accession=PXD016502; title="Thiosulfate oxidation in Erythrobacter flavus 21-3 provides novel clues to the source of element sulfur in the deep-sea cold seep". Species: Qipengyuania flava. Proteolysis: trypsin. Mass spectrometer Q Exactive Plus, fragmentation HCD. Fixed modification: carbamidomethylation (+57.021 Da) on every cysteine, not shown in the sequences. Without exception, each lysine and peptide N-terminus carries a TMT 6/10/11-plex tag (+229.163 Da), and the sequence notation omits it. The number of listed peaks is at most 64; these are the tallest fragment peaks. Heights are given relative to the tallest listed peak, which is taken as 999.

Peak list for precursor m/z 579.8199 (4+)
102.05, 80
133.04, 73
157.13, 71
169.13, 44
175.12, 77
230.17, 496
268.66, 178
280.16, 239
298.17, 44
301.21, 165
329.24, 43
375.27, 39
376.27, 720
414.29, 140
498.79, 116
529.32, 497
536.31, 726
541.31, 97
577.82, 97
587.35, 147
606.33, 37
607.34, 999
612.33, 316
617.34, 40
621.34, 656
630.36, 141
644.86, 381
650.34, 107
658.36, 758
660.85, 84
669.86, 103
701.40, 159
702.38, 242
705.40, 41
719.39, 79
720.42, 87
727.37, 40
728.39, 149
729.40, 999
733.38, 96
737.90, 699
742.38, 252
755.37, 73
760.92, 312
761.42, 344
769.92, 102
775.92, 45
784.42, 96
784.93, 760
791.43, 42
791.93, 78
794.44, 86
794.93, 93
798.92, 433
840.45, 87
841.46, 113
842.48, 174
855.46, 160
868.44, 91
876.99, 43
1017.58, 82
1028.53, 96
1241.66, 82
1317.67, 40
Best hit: AIDEAIADDRPSLIACK, probability 99%
Molecular formula: C94[13C]8H172N24[15N]2O32S
Calculated monoisotopic mass: 2315.2561 Da
Precursor error: -2.4 ppm
Share of listed intensity explained: 66%
Cleavages seen: 15 of 16
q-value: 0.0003
Fragment matches:
m/z 376.27: y1
m/z 536.31: y2
m/z 268.66: y2++
m/z 607.34: y3
m/z 720.42: y4
m/z 587.35: y8++
m/z 644.86: y9++
m/z 702.38: y10++
m/z 737.90: y11++
m/z 794.44: y12++
m/z 301.21: b1
m/z 414.29: b2
m/z 529.32: b3
m/z 658.36: b4
m/z 729.40: b5
m/z 842.48: b6
m/z 650.34: b10++
m/z 742.38: b12++
m/z 798.92: b13++
m/z 855.46: b14++
m/z 733.38: b12-H2O++
m/z 630.36: a4
m/z 701.40: a5
m/z 280.16: internal PSL-H2O
m/z 298.17: internal PSL
m/z 102.05: immonium E
m/z 133.04: immonium C(cam)
m/z 230.17: cleaved tag